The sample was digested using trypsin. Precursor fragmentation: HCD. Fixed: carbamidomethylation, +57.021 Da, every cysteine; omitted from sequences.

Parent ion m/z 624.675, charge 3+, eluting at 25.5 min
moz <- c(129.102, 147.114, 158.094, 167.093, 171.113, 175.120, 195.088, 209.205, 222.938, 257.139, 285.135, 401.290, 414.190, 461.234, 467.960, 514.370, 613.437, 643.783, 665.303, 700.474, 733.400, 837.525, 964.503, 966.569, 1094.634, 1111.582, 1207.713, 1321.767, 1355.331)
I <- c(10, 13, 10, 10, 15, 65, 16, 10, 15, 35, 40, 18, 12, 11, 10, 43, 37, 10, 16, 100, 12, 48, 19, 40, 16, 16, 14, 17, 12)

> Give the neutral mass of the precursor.
Multiplying (m/z − 1.00728) by 3 gives a neutral mass of 1871.003 Da.

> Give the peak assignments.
{"175.120": "y1 +R", "401.290": "y3 +LI", "514.370": "y4 +I", "613.437": "y5 +V", "700.474": "y6 +S", "837.525": "y7 +H", "966.569": "y8 +E", "1094.634": "y9 +Q", "1207.713": "y10 +L", "1321.767": "y11 +N", "171.113": "b2 +IG", "665.303": "b7", "158.094": "y1-17", "167.093": "internal-GH-28", "195.088": "internal-GH"}

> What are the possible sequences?
  IGGEGHNLQEHSVILIR 99%

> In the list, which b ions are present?
b2 and b7.

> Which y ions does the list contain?
y1, y3, y4, y5, y6, y7, y8, y9, y10 and y11.

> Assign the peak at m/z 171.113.
m/z 171.113 is due to b2, that is, the first 2 residues (IG), charge 1+.

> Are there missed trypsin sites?
There are none.